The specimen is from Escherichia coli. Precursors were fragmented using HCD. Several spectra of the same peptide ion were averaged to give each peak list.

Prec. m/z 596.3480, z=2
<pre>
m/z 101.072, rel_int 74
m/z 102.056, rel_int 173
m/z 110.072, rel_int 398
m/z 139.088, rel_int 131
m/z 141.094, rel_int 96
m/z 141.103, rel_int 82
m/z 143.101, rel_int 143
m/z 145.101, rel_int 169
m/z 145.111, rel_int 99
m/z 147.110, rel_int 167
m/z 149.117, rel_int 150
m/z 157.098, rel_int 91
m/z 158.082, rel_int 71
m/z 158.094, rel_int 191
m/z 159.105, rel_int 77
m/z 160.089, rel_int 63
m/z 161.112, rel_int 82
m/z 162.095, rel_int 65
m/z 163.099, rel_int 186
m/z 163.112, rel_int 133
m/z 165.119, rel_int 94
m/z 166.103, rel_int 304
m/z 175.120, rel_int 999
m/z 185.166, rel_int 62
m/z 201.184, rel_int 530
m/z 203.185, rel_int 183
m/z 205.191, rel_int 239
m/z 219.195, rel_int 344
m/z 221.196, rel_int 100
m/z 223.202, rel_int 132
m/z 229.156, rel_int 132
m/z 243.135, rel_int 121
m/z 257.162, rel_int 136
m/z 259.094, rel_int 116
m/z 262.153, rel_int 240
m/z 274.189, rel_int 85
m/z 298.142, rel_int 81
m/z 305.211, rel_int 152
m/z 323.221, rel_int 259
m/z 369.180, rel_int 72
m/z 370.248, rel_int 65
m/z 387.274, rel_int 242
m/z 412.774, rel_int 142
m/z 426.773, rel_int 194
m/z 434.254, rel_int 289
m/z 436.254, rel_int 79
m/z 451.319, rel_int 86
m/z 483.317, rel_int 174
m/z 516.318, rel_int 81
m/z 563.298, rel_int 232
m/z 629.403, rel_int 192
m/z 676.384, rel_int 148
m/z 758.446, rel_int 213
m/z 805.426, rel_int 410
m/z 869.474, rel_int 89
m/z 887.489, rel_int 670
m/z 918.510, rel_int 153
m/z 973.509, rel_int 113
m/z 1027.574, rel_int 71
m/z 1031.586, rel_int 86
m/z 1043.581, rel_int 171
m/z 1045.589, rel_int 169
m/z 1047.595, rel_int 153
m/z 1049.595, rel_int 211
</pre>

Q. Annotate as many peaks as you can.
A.
175.120	y_1
274.189	y_2
387.274	y_3
516.318	y_4
629.403	y_5
758.446	y_6
434.254	b_1
563.298	b_2
676.384	b_3
805.426	b_4
918.510	b_5
158.094	y_1-NH3
257.162	y_2-NH3
370.248	y_3-NH3
102.056	immonium E
305.211	cleaved tag

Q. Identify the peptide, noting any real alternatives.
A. [iTRAQ8plex]-EELELVR - confident

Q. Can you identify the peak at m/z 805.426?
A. It is b_4 at m/z 805.426: the first 4 residues (EELE), charge 1+.

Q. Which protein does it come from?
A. DNA gyrase subunit A (gyrA, P0AES4), residues 504 to 510.